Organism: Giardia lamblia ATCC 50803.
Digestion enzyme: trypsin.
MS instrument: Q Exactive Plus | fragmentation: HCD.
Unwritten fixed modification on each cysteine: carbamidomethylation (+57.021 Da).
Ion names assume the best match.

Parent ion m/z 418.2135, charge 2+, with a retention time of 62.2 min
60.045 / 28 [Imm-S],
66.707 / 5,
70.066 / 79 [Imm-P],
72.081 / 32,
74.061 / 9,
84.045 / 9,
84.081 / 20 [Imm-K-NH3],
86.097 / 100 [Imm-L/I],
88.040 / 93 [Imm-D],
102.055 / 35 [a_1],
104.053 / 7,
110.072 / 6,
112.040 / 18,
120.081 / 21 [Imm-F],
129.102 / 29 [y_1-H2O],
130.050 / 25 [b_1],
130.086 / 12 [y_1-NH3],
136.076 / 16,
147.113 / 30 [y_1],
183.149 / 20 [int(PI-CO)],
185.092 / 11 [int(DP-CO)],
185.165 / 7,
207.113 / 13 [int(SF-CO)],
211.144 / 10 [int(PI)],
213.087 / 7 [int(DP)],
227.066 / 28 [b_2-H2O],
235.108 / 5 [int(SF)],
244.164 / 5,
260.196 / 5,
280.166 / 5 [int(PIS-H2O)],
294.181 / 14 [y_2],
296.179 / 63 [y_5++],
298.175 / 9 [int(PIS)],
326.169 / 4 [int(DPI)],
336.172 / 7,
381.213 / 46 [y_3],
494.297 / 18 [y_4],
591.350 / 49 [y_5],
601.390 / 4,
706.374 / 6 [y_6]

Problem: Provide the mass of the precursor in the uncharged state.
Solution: 834.412 Da. Working: subtract the proton mass 1.00728 from the m/z, then multiply by 2.

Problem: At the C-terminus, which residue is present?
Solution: K (lysine).

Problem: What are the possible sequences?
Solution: [Acetyl]-SDPISFK (very high, 99%)

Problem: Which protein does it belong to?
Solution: GTP-binding nuclear protein Ran (P38543, Giardia intestinalis), residues 2 to 8 (not unique: other genes encoding it, 1).

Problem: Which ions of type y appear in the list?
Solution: y1, y2, y3, y4, y5 and y6.

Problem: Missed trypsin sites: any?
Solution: Missed sites: 0.